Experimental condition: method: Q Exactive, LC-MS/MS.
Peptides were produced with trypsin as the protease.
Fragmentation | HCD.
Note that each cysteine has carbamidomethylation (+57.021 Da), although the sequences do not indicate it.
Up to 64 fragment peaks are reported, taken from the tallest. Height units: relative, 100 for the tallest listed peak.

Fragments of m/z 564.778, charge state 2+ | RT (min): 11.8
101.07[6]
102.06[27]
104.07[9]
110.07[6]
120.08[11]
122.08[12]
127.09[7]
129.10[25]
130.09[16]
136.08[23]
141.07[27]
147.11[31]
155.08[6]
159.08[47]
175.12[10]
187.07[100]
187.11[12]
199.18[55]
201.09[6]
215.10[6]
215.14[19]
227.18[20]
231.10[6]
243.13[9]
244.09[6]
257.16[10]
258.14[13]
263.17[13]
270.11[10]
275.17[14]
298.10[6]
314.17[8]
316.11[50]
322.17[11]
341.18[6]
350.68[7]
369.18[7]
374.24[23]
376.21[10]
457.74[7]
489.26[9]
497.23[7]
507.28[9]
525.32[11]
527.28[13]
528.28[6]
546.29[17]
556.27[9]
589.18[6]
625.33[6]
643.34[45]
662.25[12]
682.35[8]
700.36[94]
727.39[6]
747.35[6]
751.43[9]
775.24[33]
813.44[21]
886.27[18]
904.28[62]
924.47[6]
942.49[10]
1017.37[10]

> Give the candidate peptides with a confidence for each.
GEELGPGN(+0.98)VQK
Probability: 99%
Runners-up: -

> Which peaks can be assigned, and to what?
147.11,y1
275.17,y2
374.24,y3
489.26,y4
546.29,y5
643.34,y6
322.17,y6++
700.36,y7
350.68,y7++
813.44,y8
942.49,y9
187.07,b2
316.11,b3
129.10,y1-H2O
130.09,y1-NH3
257.16,y2-H2O
258.14,y2-NH3
924.47,y9-H2O
298.10,b3-H2O
159.08,a2
127.09,int. GP-CO
155.08,int. GP
187.11,int. N(+0.98)V-CO
215.10,int. N(+0.98)V
215.14,int. EL-CO
243.13,int. EL
270.11,int. PGN(+0.98)
369.18,int. PGN(+0.98)V
497.23,int. PGN(+0.98)VQ
101.07,imm. Q
102.06,imm. E

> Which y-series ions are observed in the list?
y1, y2, y3, y4, y5, y6, y7, y8 and y9.

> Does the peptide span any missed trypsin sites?
Missed cleavages: none.

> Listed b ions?
b2 and b3.

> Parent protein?
Mitochondrial carrier homolog 2 (MTCH2, Q9Y6C9), residues 101 to 111.